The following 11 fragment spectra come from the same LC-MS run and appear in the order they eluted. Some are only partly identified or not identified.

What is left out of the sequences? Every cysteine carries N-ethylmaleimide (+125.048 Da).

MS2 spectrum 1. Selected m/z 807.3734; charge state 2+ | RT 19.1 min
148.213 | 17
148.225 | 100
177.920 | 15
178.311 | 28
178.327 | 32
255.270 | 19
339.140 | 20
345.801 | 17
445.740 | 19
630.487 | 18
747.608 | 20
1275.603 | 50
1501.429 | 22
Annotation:
1275.603,y12
339.140,b3 +NSH
Proposed peptide: NSHPSFNNGTTPANR (toss-up)
Neutral mass: 1612.732 Da

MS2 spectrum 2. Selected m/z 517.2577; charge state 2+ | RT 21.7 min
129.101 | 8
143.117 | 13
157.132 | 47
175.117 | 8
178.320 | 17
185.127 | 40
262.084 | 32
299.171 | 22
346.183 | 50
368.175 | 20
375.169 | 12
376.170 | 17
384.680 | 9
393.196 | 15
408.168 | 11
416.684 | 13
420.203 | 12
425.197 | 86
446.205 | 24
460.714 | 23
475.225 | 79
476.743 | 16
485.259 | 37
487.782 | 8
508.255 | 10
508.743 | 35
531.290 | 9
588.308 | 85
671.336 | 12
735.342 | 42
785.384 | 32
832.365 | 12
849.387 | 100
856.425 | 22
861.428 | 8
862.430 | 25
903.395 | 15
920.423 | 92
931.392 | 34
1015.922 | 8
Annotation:
175.117,y1 +R
346.183,y3 +GN
475.225,y4 +E
588.308,y5 +L
735.342,y6 +M[+15.9949]
368.175,y6^2
849.387,y7 +N
425.197,y7^2
920.423,y8 +A
460.714,y8^2
185.127,b2 +IA
299.171,b3 +N
446.205,b4 +M[+15.9949]
785.384,y7-CH4SO
832.365,y7-NH3
393.196,y7-CH4SO^2
416.684,y7-NH3^2
856.425,y8-CH4SO
903.395,y8-NH3
157.132,a2
485.259,prec-CH4SO^2
508.255,prec-H2O^2
508.743,prec-NH3^2
262.084,int(NM[+15.9949])
375.169,int(NM[+15.9949]L)
Proposed peptide: IANM[+15.9949]LEGNR (near certain)
PTMs: oxidation on M4
Chemical formula: C41H72N14O15S
Explained intensity: 82%
Backbone bonds with an ion: 7 of 8
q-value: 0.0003
Neutral mass: 1032.501 Da
Residues whose order the peaks leave open: G7-N8

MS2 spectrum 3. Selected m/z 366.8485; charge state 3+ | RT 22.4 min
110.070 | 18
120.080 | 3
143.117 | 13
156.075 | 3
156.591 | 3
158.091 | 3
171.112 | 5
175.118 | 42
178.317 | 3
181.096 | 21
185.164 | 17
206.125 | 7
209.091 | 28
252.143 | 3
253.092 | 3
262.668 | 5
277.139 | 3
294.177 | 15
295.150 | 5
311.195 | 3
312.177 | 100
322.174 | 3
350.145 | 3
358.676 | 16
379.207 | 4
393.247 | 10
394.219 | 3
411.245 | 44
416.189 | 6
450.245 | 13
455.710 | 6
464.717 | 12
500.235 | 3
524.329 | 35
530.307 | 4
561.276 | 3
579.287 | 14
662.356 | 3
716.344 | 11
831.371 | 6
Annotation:
175.118,y1 +R
379.207,y3 +FG
450.245,y4 +A
579.287,y5 +E
716.344,y6 +H
358.676,y6^2
831.371,y7 +D
416.189,y7^2
464.717,y8^2 +P
500.235,y9^2 +A
171.112,b2 +VA
158.091,y1-NH3
561.276,y5-H2O
455.710,y8-H2O^2
143.117,a2
350.145,int(PDH)
110.070,imm. H
120.080,imm. F
Proposed peptide: VAPDHEAFGR (near certain)
PTMs: none
Chemical formula: C48H71N15O15
Explained intensity: 36%
Backbone bonds with an ion: 8 of 9
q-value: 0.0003
Neutral mass: 1097.524 Da
Residues whose order the peaks leave open: F8-G9

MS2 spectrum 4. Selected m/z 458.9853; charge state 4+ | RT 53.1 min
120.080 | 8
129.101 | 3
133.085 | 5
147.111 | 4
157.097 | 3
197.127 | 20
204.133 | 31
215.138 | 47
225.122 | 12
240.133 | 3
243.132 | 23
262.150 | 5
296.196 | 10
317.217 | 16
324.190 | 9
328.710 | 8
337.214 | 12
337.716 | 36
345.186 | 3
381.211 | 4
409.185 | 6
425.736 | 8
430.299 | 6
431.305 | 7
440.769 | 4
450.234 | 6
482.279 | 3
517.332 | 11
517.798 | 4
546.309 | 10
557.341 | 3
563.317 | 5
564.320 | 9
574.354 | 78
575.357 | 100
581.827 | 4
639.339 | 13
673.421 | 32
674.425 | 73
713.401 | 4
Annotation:
262.150,y2 +SR
409.185,y3 +M[+15.9949]
713.401,b7
425.736,b8^2 +H
482.279,b9^2 +L
517.798,b10^2 +A
546.309,b11^2 +G
581.827,b12^2 +A
639.339,b13^2 +D
345.186,y3-CH4SO
120.080,imm. F
Proposed peptide: IRAPGFAHLAGADFM[+15.9949]SR (very likely)
PTMs: oxidation on M15
Chemical formula: C81H125N25O22S
Explained intensity: 10%
Backbone bonds with an ion: 9 of 16
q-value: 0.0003
Neutral mass: 1831.912 Da
Residues whose order the peaks leave open: I1-A7, S16-R17

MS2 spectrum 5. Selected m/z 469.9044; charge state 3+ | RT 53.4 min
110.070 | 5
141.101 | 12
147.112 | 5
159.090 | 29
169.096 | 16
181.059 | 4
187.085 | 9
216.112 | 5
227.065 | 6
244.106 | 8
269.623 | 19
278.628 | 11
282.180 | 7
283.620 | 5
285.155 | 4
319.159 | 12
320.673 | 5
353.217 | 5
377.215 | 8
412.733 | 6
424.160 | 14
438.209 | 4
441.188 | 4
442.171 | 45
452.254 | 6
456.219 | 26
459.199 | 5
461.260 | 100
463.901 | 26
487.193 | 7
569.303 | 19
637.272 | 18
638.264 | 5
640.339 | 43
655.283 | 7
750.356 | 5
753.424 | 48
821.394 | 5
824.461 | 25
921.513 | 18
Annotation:
147.112,y1 +K
319.159,y3 +GD
456.219,y4 +H
569.303,y5 +I
285.155,y5^2
640.339,y6 +A
320.673,y6^2
753.424,y7 +L
377.215,y7^2
824.461,y8 +A
412.733,y8^2
921.513,y9 +P
461.260,y9^2
487.193,b4
655.283,b6 +PA
438.209,y4-H2O
452.254,y9-H2O^2
227.065,b2-NH3
637.272,b6-H2O
750.356,b7-H2O
821.394,b8-H2O
459.199,a4
463.901,prec-H2O^3
141.101,int(PA-CO)
169.096,int(PA)
216.112,int(GW-CO)
244.106,int(GW)
282.180,int(PAL)
353.217,int(PALA)
110.070,imm. H
159.090,imm. W
Proposed peptide: QDGWPALAIHGDK (near certain)
PTMs: none
Chemical formula: C63H94N18O19
Explained intensity: 81%
Backbone bonds with an ion: 8 of 12
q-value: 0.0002
Neutral mass: 1406.691 Da
Residues whose order the peaks leave open: Q1-W4, G11-D12

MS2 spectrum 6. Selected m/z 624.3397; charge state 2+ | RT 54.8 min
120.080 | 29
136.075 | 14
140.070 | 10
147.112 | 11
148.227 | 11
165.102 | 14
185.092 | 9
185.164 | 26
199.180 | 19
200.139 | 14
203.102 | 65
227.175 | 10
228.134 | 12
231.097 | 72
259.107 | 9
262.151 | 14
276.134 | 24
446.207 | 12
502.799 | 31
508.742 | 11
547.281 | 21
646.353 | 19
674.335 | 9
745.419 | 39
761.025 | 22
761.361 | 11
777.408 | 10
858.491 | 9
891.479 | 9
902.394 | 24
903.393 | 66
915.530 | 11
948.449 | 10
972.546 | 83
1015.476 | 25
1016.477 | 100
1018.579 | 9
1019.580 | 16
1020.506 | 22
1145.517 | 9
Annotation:
262.151,y2 +SR
547.281,y5 +AVD
646.353,y6 +V
745.419,y7 +V
915.530,y9 +GI
972.546,y10 +G
276.134,b2 +FQ
259.107,b2-NH3
228.134,int(GGI)
120.080,imm. F
Proposed peptide: FQGGIVVAVDSR (near certain)
PTMs: none
Chemical formula: C55H90N16O17
Explained intensity: 28%
Backbone bonds with an ion: 6 of 11
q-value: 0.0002
Neutral mass: 1246.665 Da
Residues whose order the peaks leave open: F1-Q2, G4-I5, A8-D10, S11-R12

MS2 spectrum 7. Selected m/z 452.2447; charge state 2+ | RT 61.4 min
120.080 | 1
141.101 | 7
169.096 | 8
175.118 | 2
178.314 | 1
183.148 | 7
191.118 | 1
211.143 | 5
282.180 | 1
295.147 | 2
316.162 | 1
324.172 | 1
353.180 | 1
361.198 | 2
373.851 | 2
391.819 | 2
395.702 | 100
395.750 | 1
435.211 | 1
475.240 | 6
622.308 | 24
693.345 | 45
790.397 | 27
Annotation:
175.118,y1 +R
361.198,y2 +W
475.240,y3 +N
622.308,y4 +F
693.345,y5 +A
790.397,y6 +P
395.702,y6^2
211.143,b2 +LP
282.180,b3 +A
183.148,a2
141.101,int(PA-CO)
169.096,int(PA)
316.162,int(PAF)
120.080,imm. F
Proposed peptide: LPAFNWR (near certain)
PTMs: none
Chemical formula: C44H62N12O9
Explained intensity: 95%
Backbone bonds with an ion: 6 of 6
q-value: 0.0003
Neutral mass: 902.475 Da
Residues whose order the peaks leave open: none

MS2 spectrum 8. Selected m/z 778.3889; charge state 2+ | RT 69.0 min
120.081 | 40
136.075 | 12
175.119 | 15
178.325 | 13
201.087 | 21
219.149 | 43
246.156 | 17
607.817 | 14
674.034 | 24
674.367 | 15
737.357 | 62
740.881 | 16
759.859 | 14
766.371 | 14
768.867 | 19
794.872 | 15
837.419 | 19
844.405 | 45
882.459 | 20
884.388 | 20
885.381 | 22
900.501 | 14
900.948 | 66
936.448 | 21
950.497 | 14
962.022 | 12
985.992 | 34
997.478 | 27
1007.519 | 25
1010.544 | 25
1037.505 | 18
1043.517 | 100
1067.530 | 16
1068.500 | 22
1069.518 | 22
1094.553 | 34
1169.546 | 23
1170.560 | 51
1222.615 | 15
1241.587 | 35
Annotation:
175.119,y1 +R
246.156,y2 +A
766.371,y6
837.419,y7 +A
950.497,y8 +L
1007.519,y9 +G
1094.553,y10 +S
1222.615,y11 +Q
936.448,b9-NH3
120.081,imm. F
136.075,imm. Y
Proposed peptide: FSVQSGLAYELDAR (near certain)
PTMs: none
Chemical formula: C69H106N18O23
Explained intensity: 21%
Backbone bonds with an ion: 8 of 13
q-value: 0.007
Neutral mass: 1554.763 Da
Residues whose order the peaks leave open: F1-V3, Y9-D12

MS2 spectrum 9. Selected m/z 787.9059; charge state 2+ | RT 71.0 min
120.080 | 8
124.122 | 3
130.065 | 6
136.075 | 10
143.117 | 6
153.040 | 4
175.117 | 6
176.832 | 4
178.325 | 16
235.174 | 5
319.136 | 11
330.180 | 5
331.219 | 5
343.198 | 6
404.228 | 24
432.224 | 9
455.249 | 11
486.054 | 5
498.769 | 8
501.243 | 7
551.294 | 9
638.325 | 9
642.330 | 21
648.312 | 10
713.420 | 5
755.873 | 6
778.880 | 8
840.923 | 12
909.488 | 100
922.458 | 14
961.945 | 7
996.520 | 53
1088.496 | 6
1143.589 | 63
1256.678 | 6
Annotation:
175.117,y1 +R
642.330,y8
909.488,y11 +PGL
455.249,y11^2
996.520,y12 +S
498.769,y12^2
1143.589,y13 +F
1256.678,y14 +I
319.136,b4
432.224,b5 +I
648.312,b7-H2O
404.228,a5
120.080,imm. F
Proposed peptide: GFGGIFSPGLGGPGGAAR (very likely)
PTMs: none
Chemical formula: C71H107N21O20
Explained intensity: 68%
Backbone bonds with an ion: 6 of 17
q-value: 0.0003
Neutral mass: 1573.797 Da
Residues whose order the peaks leave open: G1-G4, P8-L10, G11-A17

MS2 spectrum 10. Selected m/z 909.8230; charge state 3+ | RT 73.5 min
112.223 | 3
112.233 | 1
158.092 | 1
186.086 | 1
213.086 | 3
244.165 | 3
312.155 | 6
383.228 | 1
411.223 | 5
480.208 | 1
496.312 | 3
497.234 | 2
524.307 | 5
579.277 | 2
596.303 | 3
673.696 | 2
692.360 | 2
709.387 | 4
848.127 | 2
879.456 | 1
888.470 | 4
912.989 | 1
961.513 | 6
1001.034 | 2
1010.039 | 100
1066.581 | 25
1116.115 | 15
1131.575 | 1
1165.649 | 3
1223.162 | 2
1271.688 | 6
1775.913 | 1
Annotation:
244.165,y2 +PK
912.989,y17^2
961.513,y18^2 +P
1010.039,y19^2 +P
1066.581,y20^2 +L
1116.115,y21^2 +V
1165.649,y22^2 +V
1223.162,y23^2 +D
1271.688,y24^2 +P
848.127,y24^3
186.086,b2 +NA
497.234,b5 +PDV
596.303,b6 +V
709.387,b7 +L
1001.034,y19-H2O^2
480.208,b5-NH3
579.277,b6-NH3
692.360,b7-NH3
158.092,a2
213.086,int(PD)
312.155,int(PDV)
411.223,int(PDVV)
524.307,int(PDVVL)
Proposed peptide: NAPDVVLPPPAERPSAIDTSLLTEPK (very likely)
PTMs: none
Chemical formula: C121H199N31O40
Explained intensity: 92%
Backbone bonds with an ion: 9 of 25
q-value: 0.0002
Neutral mass: 2726.447 Da
Residues whose order the peaks leave open: N1-A2, P10-E24, P25-K26

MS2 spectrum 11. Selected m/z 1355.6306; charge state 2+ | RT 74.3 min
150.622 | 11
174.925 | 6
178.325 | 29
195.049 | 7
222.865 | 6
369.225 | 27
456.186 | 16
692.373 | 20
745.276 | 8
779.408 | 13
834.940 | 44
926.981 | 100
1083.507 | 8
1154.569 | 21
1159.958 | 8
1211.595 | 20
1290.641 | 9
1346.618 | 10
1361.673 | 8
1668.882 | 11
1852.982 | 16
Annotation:
369.225,y3 +PPR
692.373,y6 +PPE
779.408,y7 +S
1290.641,y12
1361.673,y13 +A
1668.882,y16 +PPL
834.940,y16^2
1852.982,y18 +PS
926.981,y18^2
1154.569,y22^2
1211.595,y23^2 +N
1346.618,prec-H2O^2
456.186,int(PWGD)
Proposed peptide: [+42.0106]-MDNPWGDPSPPLASHSSISPPEPPR (very likely)
PTMs: acetylation on the N-terminus
Chemical formula: C119H176N32O39S
Explained intensity: 79%
Backbone bonds with an ion: 9 of 24
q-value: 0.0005
Neutral mass: 2709.247 Da
Residues whose order the peaks leave open: M1-D2, P4-D7, P8-S9, P10-L12, S14-I18, P20-E22, P23-R25

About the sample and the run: The study's record names Yarrowia lipolytica and Rhodotorula toruloides. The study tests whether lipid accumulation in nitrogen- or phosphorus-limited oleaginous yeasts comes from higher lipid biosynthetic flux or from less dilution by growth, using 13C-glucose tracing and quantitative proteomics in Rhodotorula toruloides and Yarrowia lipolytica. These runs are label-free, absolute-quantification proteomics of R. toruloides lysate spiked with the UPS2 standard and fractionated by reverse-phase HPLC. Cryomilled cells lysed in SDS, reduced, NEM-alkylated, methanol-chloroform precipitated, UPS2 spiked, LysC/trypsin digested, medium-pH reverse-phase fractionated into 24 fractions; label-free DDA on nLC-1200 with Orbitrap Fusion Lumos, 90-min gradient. Digested with trypsin. Frag. method: HCD.